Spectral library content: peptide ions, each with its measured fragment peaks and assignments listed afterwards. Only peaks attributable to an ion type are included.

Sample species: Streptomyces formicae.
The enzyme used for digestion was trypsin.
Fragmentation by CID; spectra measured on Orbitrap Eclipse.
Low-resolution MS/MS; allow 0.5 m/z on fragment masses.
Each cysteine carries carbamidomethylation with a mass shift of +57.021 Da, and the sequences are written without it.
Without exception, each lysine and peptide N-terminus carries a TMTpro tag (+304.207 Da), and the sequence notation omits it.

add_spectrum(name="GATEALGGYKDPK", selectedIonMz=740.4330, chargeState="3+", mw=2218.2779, mz_values=np.array([451.26,548.38,549.31,658.36,663.38,686.88,778.96,836.46,847.44,894.06,904.50,1124.59,1671.86,1672.86]), intensity_values=np.array([0.039,0.746,0.103,0.027,0.124,0.075,0.123,1.000,0.053,0.023,0.023,0.023,0.045,0.017]), ann=["y1","y2","y2 iso1","y6 2+","y3 or b4","y7 2+","y9 2+ or b10 2+","b11 2+","b6","y11 2+","b7","b9","b11","b11 iso1"])
Match confidence: confident, 99%

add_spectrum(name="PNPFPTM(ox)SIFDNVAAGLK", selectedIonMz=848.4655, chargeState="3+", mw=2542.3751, mz_values=np.array([451.33,452.33,516.33,564.41,621.48,692.50,693.48,726.84,745.48,760.29,763.49,764.49,839.43,891.00,926.41,961.94,990.47,1047.06,1105.61,1305.65]), intensity_values=np.array([0.628,0.046,0.055,0.209,0.481,0.211,0.051,0.041,0.039,0.133,0.298,0.081,0.043,1.000,0.421,0.432,0.589,0.569,0.031,0.091]), ann=["y1","y1 iso1","b2","y2","y3","y4","y4 iso1","b10 2+","y5-H2O","b4","y5","y5 iso1","b5-H2O","b13 2+","b14 2+","b15 2+","b16 2+","b17 2+","b7","b9"])
Match confidence: confident, 99%

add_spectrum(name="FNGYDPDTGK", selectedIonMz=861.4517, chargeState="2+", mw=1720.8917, mz_values=np.array([451.34,452.24,508.36,566.33,609.40,623.33,758.37,786.41,803.49,821.46,822.44,852.39,884.33,901.45,902.46,936.53,1096.46,1113.50,1114.51,1156.61,1214.53,1270.59]), intensity_values=np.array([0.027,0.062,0.047,0.044,0.282,0.028,0.024,0.093,0.072,1.000,0.107,0.091,0.065,0.977,0.124,0.086,0.023,0.271,0.045,0.066,0.035,0.114]), ann=["y1","b1","y2","b2","y3","b3","a4","b4","y5-H2O","y5","y5 iso1","precursor-H2O 2+","b5-NH3","b5","b5 iso1","y6","b7-NH3","b7","b7 iso1","y8","b8","y9"])
Match confidence: confident, 99%